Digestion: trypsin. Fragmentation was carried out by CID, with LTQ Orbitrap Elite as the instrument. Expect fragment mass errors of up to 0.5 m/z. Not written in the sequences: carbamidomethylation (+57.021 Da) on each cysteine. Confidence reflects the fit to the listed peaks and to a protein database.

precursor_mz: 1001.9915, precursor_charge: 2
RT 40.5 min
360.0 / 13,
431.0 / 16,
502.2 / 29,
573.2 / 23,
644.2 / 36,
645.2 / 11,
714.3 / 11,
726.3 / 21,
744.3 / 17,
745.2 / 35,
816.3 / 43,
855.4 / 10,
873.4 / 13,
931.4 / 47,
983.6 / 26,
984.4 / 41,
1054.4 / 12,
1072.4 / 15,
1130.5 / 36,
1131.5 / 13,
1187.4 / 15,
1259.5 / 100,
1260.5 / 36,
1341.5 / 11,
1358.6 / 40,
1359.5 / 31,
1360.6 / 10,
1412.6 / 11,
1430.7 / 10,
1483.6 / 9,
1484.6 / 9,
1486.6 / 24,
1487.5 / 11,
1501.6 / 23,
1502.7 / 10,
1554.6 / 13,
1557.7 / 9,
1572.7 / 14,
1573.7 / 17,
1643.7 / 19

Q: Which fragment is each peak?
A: 360.0 y(3) | 431.0 y(4) | 502.2 y(5) | 573.2 y(6) | 644.2 y(7) | 745.2 y(8) | 816.3 y(9) | 931.4 y(10) | 1130.5 y(12) | 1259.5 y(13) | 1358.6 y(14) | 1486.6 y(15) | 1557.7 y(16) | 645.2 b(7) | 744.3 b(8) | 873.4 b(9) | 1072.4 b(11) | 1187.4 b(12) | 1430.7 b(15) | 1501.6 b(16) | 1572.7 b(17) | 1643.7 b(18) | 726.3 b(8)-H2O | 855.4 b(9)-H2O | 1054.4 b(11)-H2O | 1412.6 b(15)-H2O | 1483.6 b(16)-H2O | 1484.6 b(16)-NH3 | 1554.6 b(17)-H2O | 984.4 b(10)-NH3 or y(11)-H2O | 1341.5 b(14)-H2O or y(14)-NH3 | 1131.5 y(12) iso1 | 1260.5 y(13) iso1 | 1487.5 y(15) iso1 | 1502.7 b(16) iso1 | 1573.7 b(17) iso1

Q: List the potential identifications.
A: GTVSTAQVEQADATAAAANAR
Match probability: 99%

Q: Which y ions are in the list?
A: y3, y4, y5, y6, y7, y8, y9, y10, y12, y13, y14, y15 and y16.

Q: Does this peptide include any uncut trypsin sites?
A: Zero missed sites.